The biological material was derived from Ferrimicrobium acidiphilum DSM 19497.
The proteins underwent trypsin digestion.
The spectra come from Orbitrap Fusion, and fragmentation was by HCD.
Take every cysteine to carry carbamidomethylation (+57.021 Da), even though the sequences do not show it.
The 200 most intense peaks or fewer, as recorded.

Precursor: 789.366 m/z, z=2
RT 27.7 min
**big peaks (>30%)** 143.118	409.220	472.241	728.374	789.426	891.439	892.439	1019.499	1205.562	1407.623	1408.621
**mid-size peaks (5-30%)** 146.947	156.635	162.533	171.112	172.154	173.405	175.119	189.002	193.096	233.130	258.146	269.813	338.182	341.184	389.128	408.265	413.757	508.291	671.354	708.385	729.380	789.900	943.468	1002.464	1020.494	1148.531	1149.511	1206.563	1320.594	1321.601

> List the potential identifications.
AVSDGEQYGYVAYR (confident, 99%)

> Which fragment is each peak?
  175.119 y1
  338.182 y2
  409.220 y3
  508.291 y4
  671.354 y5
  728.374 y6
  891.439 y7
  1019.499 y8
  1148.531 y9
  1205.562 y10
  1320.594 y11
  1407.623 y12
  171.112 b2
  258.146 b3
  1002.464 y8-NH3
  143.118 a2
  729.380 y6 13C
  892.439 y7 13C
  1020.494 y8 13C
  1206.563 y10 13C
  1321.601 y11 13C
  1408.621 y12 13C

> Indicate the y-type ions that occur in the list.
y1, y2, y3, y4, y5, y6, y7, y8, y9, y10, y11 and y12.

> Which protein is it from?
N-acetyltransferase domain-containing protein (FEAC_24580, A0A0D8FUA4), residues 167 to 180.